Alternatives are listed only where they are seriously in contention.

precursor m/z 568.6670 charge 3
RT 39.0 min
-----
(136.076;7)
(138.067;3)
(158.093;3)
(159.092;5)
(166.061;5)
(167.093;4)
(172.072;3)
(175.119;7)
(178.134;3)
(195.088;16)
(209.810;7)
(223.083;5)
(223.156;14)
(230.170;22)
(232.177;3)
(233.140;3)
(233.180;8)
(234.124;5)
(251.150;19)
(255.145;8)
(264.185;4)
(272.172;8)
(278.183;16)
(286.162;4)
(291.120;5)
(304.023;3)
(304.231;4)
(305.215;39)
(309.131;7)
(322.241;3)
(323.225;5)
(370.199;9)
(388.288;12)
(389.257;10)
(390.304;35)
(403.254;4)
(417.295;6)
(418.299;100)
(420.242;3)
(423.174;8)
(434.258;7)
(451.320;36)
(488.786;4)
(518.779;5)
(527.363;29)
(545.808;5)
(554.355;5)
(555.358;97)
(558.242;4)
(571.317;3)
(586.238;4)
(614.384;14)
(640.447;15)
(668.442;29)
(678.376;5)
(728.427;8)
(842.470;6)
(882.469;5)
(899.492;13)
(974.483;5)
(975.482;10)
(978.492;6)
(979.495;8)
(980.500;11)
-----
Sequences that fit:
1. [TMTpro]-IHLHGNNYK[TMTpro] (99%)
Theoretical neutral mass: 1702.9764 Da
Precursor mass error: +1.6 ppm
Share of listed intensity explained: 70%
Bonds covered: 8 of 8
Source protein: Alpha-tocopherol transfer protein (Ttpa, P41034)
Position in protein: 222-230
Species: Rattus norvegicus
Observed mass: 1702.979 Da
Order not shown by the fragments: none
Peak identities: 136.076 imm Y, 167.093 HG-CO internal, 172.072 GN internal, 195.088 HG internal, 223.156 HL-CO internal, 251.150 HL internal, 278.183 b2^2, 305.215 tag ion, 309.131 HGN internal, 390.304 a1, 403.254 b4^2, 418.299 b1, 423.174 HGNN internal, 451.320 y1, 488.786 b6^2, 518.779 y6^2, 527.363 a2, 545.808 b7^2, 555.358 b2, 614.384 y2, 640.447 a3, 668.442 b3, 728.427 y3, 842.470 y4, 882.469 y5-NH3, 899.492 y5

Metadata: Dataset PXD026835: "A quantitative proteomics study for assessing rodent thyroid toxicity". Sample: Rattus norvegicus. Sample details: strain: Wistar (RjHan:WI), male; material: liver; fraction: 1. The protease here was trypsin. Fragmentation by HCD; spectra measured on Q Exactive HF.